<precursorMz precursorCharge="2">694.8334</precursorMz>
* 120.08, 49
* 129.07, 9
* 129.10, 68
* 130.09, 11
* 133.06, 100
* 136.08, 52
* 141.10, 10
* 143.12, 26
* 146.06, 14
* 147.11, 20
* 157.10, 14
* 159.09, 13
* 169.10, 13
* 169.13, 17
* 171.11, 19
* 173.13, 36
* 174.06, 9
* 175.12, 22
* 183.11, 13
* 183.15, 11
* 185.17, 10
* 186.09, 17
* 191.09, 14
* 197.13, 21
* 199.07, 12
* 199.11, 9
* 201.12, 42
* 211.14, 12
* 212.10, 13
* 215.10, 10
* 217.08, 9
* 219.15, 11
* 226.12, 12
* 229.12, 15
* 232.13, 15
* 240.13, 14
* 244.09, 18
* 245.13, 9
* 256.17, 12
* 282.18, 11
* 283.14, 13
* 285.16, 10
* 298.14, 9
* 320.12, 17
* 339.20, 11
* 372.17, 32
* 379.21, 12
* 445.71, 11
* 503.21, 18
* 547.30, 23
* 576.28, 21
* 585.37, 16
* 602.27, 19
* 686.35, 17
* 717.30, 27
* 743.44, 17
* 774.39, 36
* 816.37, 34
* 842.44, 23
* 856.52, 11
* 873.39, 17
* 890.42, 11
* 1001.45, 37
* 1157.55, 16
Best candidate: YAHMVDVGQVGVN, 0.99
Mods: none
Theoretical neutral mass: 1387.6554 Da
Error: -2.3 ppm
Protein: Methylmalonate-semialdehyde/malonate-semialdehyde dehydrogenase [acylating], mitochondrial (Aldh6a1, Q9EQ20)
Organism: Mus musculus
Cleavage: one end was not made by the enzyme
Residues the ladder does not order: Y1-H3, V10-G11
Peak assignments: 133.06 y1, 136.08 imm. Y, 215.10 y2-NH3, 232.13 y2, 256.17 internal VGV, 285.16 internal VGQ, 372.17 b3, 503.21 b4, 602.27 b5, 717.30 b6, 816.37 b7, 873.39 b8, 1001.45 b9, 1157.55 b11

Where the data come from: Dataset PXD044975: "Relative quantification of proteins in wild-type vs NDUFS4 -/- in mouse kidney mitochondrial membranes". Organism: Mus musculus. Sample details: material: kidney mitochondrial membranes; genotype: wild type; health: healthy; time: age 4-5 weeks. The proteins were cleaved with trypsin. Mass spectrometer Q Exactive HF, fragmentation HCD.